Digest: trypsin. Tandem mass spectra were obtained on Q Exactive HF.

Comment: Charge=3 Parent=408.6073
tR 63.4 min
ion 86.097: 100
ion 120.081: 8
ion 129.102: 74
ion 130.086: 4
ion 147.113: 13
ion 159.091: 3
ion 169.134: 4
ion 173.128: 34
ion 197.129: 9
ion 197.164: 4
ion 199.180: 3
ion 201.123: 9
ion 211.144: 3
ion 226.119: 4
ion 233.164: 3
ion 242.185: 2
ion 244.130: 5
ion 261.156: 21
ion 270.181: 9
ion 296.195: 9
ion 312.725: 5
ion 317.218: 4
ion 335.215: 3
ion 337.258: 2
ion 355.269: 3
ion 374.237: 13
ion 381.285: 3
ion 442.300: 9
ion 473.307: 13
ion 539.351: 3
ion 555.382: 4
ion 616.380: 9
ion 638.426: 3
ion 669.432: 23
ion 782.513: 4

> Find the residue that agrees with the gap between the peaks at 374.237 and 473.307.
The separation is 99.070, consistent with valine (V) at residue mass 99.068.

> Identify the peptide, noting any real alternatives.
ISLKLPVVLNK (99%)

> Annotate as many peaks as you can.
86.097: immonium L/I, 129.102: y1-H2O, 130.086: y1-NH3, 147.113: y1, 169.134: int(PV-CO), 173.128: a2, 197.129: int(PV), 201.123: b2, 211.144: int(LP), 242.185: int(LK), 244.130: y2-NH3, 261.156: y2, 296.195: b3-H2O, 335.215: y6(2+), 355.269: int(LKL), 374.237: y3, 442.300: b4, 473.307: y4, 539.351: b10(2+), 555.382: b5, 669.432: y6, 782.513: y7

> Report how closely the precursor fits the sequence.
That is an error of -1.0 ppm, since the calculated m/z is 408.6077.